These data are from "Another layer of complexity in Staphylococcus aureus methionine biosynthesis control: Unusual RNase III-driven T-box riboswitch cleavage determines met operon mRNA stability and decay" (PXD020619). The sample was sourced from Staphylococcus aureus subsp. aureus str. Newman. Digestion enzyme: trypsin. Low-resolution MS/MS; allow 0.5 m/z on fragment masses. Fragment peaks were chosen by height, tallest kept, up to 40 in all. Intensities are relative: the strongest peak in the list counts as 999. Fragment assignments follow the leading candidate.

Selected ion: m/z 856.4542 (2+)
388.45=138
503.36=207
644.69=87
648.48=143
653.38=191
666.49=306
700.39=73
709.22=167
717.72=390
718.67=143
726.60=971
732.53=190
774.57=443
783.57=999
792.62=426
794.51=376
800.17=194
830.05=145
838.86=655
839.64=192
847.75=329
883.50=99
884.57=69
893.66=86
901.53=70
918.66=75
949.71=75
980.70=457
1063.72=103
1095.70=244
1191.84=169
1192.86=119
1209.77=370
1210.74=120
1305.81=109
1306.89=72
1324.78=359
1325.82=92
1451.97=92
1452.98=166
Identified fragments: 388.45: y3 +KLK, 666.49: y5 +YD, 794.51: y6 +K, 893.66: y7 +V, 980.70: y8 +S, 1095.70: y9 +D, 1209.77: y10 +N, 1451.97: y12 +NQ, 726.60: y12^2, 800.17: y13^2 +F, 732.53: b6, 918.66: b8 +SV, 1324.78: b11 +KYD, 783.57: b13^2 +KL, 648.48: y5-H2O, 901.53: b8-NH3, 503.36: b4 or y4, 1191.84: y10-H2O or b10-H2O, 847.75: precursor-H2O^2, 1210.74: y10+i, 1325.82: b11+i
Top candidate: LFNQNDSVKYDKLK [99%]
Calculated mass: 1710.8941 Da
Bond coverage: 10 of 13
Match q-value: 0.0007
From protein: 5-methyltetrahydropteroyltriglutamate--homocysteine methyltransferase (metE, A6QE38)
Position in protein: 357-370
Stretches of unproven order: N3-Q4, Y10-D11, K12-L13